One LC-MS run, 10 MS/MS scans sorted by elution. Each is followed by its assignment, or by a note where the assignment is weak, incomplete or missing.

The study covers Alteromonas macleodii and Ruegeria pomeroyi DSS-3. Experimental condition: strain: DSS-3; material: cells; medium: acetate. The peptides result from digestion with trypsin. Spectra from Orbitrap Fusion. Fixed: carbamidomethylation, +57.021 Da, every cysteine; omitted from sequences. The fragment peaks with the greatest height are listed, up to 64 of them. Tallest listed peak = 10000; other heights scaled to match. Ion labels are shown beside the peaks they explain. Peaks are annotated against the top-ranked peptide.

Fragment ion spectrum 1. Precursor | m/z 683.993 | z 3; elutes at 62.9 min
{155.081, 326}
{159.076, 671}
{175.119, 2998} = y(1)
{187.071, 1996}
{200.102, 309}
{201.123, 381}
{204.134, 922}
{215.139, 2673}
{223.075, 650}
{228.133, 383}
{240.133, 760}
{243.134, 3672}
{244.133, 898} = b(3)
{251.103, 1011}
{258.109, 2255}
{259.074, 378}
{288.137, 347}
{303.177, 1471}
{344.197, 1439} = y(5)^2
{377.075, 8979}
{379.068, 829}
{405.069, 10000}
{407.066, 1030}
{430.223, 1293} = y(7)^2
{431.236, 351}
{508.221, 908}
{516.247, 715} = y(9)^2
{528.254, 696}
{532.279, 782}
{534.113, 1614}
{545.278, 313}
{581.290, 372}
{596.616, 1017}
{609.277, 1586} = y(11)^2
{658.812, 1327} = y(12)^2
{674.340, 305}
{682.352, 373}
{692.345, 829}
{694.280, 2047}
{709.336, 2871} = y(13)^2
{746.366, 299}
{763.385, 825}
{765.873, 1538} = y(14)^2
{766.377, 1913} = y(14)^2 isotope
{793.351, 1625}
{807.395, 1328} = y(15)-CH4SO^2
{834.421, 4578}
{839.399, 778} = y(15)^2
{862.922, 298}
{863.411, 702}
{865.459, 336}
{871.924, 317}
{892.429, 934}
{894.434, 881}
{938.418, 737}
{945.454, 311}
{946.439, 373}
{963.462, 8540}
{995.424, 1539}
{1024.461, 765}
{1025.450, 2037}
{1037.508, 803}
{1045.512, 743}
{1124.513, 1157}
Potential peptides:
1) SGVQM[Oxidation]ITVGEGDGDQRLDR with an M+1 precursor (prob. 98%)
From protein: Pseudouridine synthase (rluC, Q5LW27)
Location: 2-20
Neutral mass: 2048.957 Da (M+1 peak)
Order not shown by the fragments: S1-V3, G9-E10, G11-D12, G13-D14, Q15-D18

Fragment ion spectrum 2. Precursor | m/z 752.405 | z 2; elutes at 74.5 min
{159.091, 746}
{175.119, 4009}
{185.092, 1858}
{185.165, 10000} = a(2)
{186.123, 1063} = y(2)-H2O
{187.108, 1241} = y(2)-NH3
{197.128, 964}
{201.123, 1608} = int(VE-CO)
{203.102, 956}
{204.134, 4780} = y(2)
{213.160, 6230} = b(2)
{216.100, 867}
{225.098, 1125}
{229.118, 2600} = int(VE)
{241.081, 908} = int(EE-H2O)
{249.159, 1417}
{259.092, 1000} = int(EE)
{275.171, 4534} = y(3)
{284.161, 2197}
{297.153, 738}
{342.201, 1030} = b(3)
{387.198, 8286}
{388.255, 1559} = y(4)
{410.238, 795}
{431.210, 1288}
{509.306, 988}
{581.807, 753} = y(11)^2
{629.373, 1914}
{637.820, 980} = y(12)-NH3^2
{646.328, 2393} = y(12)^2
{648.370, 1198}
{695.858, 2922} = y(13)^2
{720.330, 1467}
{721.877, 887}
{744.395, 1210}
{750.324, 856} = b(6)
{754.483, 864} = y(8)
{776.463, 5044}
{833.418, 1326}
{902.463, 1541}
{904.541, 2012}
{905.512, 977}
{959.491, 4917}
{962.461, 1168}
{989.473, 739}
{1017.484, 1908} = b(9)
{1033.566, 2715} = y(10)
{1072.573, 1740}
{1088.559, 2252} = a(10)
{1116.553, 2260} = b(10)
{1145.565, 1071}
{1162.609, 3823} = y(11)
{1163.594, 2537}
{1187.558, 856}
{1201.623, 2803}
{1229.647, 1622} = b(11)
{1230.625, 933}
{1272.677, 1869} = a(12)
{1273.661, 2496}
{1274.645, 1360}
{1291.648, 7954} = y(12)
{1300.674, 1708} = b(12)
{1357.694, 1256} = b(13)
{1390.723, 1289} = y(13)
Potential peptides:
1) IVEEEQPGIVLAGK and a sodium ion in place of a proton (+21.982 Da), position not fixed by the fragments (prob. 90%)
From protein: Electron transfer flavoprotein subunit beta (etfB, Q5LVI1)
Location: 108-121
Neutral mass: 1502.795 Da

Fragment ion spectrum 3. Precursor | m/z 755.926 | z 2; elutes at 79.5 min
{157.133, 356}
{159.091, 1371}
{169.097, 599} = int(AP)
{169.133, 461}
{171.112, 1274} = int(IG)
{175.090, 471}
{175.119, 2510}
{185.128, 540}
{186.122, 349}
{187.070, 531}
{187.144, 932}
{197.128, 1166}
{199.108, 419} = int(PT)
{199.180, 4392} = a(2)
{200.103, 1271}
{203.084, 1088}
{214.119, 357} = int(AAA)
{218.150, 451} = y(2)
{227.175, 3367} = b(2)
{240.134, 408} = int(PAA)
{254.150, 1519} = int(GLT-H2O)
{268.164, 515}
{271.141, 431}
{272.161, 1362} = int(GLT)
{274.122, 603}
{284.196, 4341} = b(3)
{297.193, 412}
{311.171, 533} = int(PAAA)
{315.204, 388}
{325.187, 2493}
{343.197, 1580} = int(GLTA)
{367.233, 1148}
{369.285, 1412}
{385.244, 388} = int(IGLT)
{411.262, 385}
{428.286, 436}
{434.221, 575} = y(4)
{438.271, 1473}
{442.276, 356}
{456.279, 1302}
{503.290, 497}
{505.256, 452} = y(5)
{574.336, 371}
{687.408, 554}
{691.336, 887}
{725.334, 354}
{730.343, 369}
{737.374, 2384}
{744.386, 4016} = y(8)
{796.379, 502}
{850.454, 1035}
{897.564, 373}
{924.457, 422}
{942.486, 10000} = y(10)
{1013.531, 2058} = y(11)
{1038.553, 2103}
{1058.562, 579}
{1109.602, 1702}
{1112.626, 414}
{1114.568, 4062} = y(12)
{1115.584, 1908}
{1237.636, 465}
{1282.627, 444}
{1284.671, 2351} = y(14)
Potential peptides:
1) LIGLTAPTPAAASEAK (prob. 99%)
From protein: Oligopeptide/dipeptide ABC transporter, periplasmic substrate-binding protein (SPO1659, Q5LSV7)
Location: 102-117
Neutral mass: 1509.837 Da
Termini: one end was not made by the enzyme
Order not shown by the fragments: P7-T8, P9-A11, S13-E14, A15-K16

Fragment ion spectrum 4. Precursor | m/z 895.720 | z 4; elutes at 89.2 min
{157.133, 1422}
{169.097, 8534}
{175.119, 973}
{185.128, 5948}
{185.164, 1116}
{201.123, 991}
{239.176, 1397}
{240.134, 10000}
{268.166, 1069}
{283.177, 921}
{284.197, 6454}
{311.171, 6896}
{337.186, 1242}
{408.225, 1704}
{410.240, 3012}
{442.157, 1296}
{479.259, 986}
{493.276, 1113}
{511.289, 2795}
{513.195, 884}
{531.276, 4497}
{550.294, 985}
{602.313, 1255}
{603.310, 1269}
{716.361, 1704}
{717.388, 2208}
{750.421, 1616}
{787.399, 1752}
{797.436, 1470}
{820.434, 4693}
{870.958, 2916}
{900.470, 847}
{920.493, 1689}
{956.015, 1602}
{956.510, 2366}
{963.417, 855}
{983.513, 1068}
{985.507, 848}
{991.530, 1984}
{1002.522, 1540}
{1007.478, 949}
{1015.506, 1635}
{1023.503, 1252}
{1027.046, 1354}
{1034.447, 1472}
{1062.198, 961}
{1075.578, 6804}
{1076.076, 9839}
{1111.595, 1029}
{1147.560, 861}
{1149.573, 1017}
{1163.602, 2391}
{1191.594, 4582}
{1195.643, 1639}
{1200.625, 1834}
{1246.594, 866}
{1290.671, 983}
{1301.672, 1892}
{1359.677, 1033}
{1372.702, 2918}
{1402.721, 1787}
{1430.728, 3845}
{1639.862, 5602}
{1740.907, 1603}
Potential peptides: not identified
Neutral mass: 3578.851 Da

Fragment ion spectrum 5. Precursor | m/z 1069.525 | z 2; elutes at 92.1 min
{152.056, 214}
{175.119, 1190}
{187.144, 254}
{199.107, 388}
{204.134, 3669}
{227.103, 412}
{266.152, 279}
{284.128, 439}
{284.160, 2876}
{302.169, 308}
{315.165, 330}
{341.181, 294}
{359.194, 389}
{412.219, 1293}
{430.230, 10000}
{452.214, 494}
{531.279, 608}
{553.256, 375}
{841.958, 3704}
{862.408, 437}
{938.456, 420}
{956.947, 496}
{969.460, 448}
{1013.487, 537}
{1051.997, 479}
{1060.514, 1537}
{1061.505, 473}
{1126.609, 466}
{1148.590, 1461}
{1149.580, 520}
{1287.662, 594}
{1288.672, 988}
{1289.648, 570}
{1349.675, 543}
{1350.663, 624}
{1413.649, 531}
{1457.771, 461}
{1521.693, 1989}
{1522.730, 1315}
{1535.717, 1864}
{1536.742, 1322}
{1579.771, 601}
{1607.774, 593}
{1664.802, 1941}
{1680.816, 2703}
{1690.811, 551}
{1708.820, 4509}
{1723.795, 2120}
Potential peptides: no confident match
Neutral mass: 2137.035 Da

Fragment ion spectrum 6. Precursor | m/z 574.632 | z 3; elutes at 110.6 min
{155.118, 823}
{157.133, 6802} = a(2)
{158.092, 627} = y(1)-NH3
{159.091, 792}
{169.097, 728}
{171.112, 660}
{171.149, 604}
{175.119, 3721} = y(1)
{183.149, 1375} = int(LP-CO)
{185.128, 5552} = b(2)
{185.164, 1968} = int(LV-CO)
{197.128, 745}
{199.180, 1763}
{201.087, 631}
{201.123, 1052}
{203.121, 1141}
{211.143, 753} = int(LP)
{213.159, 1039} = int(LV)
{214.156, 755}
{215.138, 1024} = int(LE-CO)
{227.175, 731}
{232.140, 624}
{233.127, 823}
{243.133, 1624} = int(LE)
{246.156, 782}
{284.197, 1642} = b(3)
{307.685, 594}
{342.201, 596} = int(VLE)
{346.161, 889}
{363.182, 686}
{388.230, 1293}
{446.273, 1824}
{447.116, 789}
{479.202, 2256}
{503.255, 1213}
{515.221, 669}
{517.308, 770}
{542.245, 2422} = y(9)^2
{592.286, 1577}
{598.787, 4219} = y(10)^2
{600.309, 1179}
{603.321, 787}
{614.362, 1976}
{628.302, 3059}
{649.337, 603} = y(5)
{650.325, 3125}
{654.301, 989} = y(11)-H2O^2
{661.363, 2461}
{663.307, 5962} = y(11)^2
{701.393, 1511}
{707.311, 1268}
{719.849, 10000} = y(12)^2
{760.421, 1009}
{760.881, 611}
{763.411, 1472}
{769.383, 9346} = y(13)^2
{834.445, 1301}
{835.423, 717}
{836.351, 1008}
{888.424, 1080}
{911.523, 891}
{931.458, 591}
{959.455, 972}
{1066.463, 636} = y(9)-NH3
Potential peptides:
1) ALVLELPEGENVNFR + a sodium ion in place of a proton (+21.982 Da) (site open) (prob. 90%)
From protein: Na(+)-translocating NADH-quinone reductase subunit F (nqrF, Q5LLL7)
Location: 147-161
Neutral mass: 1720.874 Da

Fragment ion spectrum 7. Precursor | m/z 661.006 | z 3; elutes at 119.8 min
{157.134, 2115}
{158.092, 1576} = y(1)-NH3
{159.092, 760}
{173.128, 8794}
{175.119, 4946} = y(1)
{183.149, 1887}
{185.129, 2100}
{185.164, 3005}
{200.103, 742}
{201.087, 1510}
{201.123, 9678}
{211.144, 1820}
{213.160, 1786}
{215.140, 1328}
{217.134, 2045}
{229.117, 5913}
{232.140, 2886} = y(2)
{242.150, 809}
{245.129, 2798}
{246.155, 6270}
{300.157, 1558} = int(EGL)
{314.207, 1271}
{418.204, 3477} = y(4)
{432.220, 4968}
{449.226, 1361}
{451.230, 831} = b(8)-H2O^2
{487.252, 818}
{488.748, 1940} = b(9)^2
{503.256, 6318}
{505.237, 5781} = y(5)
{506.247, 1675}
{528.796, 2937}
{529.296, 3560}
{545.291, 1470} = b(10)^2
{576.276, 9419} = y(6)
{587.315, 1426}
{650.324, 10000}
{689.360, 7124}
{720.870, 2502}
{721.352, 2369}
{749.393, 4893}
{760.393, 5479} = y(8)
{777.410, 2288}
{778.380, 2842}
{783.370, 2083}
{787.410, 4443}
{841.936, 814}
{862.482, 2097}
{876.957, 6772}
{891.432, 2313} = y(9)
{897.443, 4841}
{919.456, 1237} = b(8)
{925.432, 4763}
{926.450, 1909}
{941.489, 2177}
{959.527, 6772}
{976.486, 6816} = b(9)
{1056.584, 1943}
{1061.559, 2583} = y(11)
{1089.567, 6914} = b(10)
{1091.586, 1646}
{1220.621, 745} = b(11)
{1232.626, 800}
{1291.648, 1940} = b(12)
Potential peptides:
1) RGYQALTEGLMALASGEGR with an M+1 precursor (prob. 99%)
From protein: HemY domain protein (SPO3851, Q5LLS0)
Location: 90-108
Neutral mass: 1979.996 Da (M+1 peak)
Order not shown by the fragments: R1-E8, G16-E17

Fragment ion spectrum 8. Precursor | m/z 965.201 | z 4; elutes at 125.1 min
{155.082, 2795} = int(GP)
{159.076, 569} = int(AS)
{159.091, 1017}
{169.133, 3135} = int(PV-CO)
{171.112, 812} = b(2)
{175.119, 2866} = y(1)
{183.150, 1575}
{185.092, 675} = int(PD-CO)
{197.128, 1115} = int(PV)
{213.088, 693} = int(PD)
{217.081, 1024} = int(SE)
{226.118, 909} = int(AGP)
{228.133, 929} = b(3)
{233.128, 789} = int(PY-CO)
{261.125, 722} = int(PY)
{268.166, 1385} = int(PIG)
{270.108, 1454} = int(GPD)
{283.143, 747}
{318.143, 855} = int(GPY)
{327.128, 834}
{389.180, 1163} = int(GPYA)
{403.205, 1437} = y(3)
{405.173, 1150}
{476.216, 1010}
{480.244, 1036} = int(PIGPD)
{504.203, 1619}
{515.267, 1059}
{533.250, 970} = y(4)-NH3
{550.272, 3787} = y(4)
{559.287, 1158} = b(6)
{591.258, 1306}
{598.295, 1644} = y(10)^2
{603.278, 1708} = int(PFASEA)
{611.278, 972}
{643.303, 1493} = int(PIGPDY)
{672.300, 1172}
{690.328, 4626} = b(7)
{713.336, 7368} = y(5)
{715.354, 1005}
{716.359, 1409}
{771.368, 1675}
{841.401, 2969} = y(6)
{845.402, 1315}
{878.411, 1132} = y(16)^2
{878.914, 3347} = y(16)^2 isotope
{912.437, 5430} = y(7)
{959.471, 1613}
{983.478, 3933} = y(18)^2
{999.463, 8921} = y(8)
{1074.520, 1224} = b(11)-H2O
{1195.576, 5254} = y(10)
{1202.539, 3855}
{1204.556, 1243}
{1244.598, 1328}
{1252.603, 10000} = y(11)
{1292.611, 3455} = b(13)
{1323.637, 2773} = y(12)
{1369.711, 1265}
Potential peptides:
1) AVGPYAMPFASEAIEGDNAPIGPDYAGPVSAQYFNNR with an M+1 precursor (prob. 75%)
2) AVGPYAMPFASEAIEGDN[Deamidated]APIGPDYAGPVSAQYFNNR (prob. 10%)
Either deamidation, or the instrument picked a heavier isotope.
From protein: Acyl-CoA dehydrogenase family protein (SPO0774, Q5LVC8)
Location: 337-373
Neutral mass: 3856.775 Da (M+1 peak)

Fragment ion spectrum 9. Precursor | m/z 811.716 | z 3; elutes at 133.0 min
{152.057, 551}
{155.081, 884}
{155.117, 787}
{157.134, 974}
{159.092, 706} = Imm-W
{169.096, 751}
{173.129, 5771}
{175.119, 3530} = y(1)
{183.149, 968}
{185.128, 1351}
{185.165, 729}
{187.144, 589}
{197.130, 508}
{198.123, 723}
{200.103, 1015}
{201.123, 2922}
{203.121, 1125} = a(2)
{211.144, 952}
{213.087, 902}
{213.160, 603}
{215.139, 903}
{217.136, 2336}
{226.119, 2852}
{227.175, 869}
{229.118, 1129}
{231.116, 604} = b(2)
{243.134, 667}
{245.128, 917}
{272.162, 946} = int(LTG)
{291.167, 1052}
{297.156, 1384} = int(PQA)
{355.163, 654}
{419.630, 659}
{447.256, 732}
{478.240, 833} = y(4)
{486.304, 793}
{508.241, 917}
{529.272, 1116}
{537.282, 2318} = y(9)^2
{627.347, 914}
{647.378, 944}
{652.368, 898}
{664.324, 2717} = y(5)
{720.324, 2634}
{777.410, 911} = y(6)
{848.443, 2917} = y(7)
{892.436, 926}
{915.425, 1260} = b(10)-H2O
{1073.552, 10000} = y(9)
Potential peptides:
1) VMTLTGDGSAMYMPQALWTMAR with an M+2 precursor (prob. 90%)
From protein: Thiamine pyrophosphate-binding domain protein (SPO2883, Q5LPG5)
Location: 408-429
Neutral mass: 2432.126 Da (M+2 peak)
Order not shown by the fragments: V1-M2, T3-M13, P14-Q15, T19-A21

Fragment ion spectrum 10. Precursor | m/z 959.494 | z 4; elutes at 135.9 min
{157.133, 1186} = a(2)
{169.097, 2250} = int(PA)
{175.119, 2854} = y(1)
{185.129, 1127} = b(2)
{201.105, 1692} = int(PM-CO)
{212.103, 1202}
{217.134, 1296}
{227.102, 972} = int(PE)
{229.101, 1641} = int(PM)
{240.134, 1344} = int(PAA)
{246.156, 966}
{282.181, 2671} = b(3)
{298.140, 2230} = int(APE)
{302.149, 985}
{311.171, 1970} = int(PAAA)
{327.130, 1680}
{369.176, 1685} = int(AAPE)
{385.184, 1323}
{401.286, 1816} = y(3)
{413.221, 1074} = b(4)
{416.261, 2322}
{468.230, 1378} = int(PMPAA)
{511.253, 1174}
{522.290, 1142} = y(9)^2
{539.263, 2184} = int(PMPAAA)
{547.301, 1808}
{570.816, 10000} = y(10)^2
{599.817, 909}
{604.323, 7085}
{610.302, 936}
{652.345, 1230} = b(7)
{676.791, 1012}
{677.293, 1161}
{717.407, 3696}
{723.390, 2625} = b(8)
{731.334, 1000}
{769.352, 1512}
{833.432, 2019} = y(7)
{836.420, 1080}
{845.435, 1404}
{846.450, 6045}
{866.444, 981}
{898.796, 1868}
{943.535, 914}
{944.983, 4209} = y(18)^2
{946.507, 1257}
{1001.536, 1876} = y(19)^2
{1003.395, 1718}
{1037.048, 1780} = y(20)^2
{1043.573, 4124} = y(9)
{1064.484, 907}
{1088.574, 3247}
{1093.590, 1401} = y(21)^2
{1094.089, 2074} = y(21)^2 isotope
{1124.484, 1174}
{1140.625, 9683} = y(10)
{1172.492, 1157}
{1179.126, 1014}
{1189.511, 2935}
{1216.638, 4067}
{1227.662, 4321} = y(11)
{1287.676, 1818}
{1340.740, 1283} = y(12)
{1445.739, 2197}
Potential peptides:
1) ALPMPAAAPESAEDQGLLALGTPAEALSPPLSTEDLIR + a sodium ion in place of a proton (+21.982 Da) (site open) (prob. 40%)
2) anything else (prob. 60%)
Neutral mass: 3833.947 Da